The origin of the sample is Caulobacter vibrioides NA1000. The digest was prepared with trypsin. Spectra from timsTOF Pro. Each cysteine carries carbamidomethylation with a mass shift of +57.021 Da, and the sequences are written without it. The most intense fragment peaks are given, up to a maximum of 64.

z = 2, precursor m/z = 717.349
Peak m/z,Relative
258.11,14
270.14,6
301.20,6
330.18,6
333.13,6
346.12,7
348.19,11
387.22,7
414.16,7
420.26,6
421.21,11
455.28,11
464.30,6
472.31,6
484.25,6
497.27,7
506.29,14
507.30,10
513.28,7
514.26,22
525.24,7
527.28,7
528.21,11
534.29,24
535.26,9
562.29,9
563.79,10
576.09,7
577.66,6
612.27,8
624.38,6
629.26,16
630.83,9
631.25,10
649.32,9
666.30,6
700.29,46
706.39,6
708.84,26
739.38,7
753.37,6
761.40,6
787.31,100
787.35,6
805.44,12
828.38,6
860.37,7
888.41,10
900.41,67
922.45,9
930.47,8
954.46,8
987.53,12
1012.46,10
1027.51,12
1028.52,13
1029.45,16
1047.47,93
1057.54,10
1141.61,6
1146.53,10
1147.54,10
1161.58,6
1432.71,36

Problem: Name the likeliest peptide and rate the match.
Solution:
  LSSVFLSATNHEE | 99%

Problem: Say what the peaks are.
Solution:
* 270.14 = b3-H2O
* 387.22 = b4
* 414.16 = y3
* 506.29 = a5
* 528.21 = y4
* 534.29 = b5
* 629.26 = y5
* 700.29 = y6
* 708.84 = precursor-NH3 2+
* 787.31 = y7
* 805.44 = b8
* 900.41 = y8
* 1029.45 = y9-H2O
* 1047.47 = y9
* 1146.53 = y10
* 1147.54 = y10 isotope